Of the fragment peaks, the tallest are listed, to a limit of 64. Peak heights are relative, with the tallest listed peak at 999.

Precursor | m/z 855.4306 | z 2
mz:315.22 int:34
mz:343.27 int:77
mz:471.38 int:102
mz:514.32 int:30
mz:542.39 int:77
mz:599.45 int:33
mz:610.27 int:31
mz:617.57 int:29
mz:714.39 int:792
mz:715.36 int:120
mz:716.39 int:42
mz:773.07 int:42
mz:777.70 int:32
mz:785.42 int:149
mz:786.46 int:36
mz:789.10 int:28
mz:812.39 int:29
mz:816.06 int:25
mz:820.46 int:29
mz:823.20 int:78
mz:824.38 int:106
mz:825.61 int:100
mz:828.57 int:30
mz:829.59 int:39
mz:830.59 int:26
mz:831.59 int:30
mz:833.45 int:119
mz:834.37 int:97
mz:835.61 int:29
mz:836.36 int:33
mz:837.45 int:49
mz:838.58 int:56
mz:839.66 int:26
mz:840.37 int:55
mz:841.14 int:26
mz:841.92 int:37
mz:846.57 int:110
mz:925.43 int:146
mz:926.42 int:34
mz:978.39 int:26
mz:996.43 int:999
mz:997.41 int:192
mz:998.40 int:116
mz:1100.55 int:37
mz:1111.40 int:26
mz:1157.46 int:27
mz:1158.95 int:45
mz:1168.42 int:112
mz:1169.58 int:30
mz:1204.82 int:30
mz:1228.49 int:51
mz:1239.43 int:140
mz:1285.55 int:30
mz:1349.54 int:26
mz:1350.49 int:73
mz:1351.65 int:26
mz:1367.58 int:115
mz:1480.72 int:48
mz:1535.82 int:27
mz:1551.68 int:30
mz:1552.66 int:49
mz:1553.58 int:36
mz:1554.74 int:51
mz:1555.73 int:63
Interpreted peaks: 996.43 y10; 714.39 b5; 997.41 y10 iso1; 785.42 b6; 925.43 y9; 1239.43 y13; 715.36 b5 iso1; 1367.58 y14; 1168.42 y12; 846.57 parent-H2O(2+); 471.38 b2; 343.27 b1; 542.39 b3; 1350.49 y14-NH3; 1228.49 b11; 1100.55 b9; 786.46 b6 iso1; 315.22 a1; 926.42 y9 iso1; 599.45 b4; 610.27 y6; 514.32 a3; 1169.58 y12 iso1; 1285.55 b12; 1535.82 b14; 1157.46 b10; 1111.40 y11; 978.39 y10-H2O; 1351.65 y14-NH3 iso1; 1349.54 y14-H2O
ID: (+229.16)-LQAGDAPSMGAGYSR, confident, 99%
Mods: a TMT 6/10/11-plex tag on the N-terminus
Elemental formula: C69[13C]4H117N20[15N]O24S
Theoretical neutral mass: 1708.8406 Da
Error: +3.6 ppm
Explained intensity: 69%
Bonds covered: 11 of 14
Protein: Neuron navigator 3 (Nav3, Q80TN7)
Location: 752-766
Protein's organism: Mus musculus
Order not fixed by the main ion series: P7-M9, Y13-S14

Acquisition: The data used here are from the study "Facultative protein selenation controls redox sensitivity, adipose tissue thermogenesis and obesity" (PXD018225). Sample species: Mus musculus. The proteins were cleaved with trypsin. Spectra were recorded on LTQ Orbitrap Velos using CID fragmentation. Fragment m/z values are accurate only to about 0.5.